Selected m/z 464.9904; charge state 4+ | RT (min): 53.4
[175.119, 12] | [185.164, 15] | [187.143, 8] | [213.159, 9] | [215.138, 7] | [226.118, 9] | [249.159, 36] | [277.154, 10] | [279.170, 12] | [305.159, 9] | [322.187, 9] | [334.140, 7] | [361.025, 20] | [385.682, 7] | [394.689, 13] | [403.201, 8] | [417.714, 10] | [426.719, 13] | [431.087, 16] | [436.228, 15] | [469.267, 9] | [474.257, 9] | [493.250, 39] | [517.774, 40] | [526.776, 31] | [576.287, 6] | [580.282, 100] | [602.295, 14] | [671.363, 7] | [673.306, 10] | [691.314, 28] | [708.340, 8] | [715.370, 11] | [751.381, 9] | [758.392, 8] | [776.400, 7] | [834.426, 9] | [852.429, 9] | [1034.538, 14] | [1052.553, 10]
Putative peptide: YLSHHLTISPQSGNFR (confidence 0.99)
Modifications: none; Calculated mass: 1855.9329 Da; Mass error: -0.2 ppm; Intensity explained: 75%; Bond coverage: 10 of 15; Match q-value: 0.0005; Protein: Polyadenylate-binding protein-interacting protein 1 (PAIP1, Q9H074)
Ion assignments: 175.119 y(1); 187.143 int. LT-CO; 215.138 int. LT; 226.118 int. PQ; 249.159 a(2); 277.154 b(2); 305.159 y(2)-NH3; 322.187 y(2); 394.689 y(7)-NH3++; 403.201 y(7)++; 417.714 b(7)-H2O++; 426.719 b(7)++; 436.228 y(3); 474.257 b(8)-H2O++; 493.250 y(4); 517.774 b(9)-H2O++; 526.776 b(9)++; 580.282 y(5); 691.314 y(6)-NH3; 708.340 y(6); 751.381 b(6); 834.426 b(7)-H2O; 852.429 b(7); 1034.538 b(9)-H2O; 1052.553 b(9)

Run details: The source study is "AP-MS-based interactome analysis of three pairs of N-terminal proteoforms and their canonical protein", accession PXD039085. The biological source of the sample is Homo sapiens. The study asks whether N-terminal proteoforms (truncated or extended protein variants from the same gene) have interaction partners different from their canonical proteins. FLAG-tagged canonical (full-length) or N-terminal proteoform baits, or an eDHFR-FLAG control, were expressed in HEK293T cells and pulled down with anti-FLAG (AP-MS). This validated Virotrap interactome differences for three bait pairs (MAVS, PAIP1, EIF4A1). HEK293T cells transfected with bait-FLAG, lysed in NP-40 buffer, anti-FLAG pull-down on Protein G beads, on-bead trypsin digestion; nanoLC C18 (HSS T3) on Q Exactive HF, data-dependent top-12 acquisition. Recorded for this sample: strain: HEK293T; material: cells (anti-FLAG pull-down from lysate); treatment: bait PAIP1-FLAG canonical (full-length). The digesting enzyme was trypsin. Note that the data were acquired on Q Exactive HF with HCD fragmentation.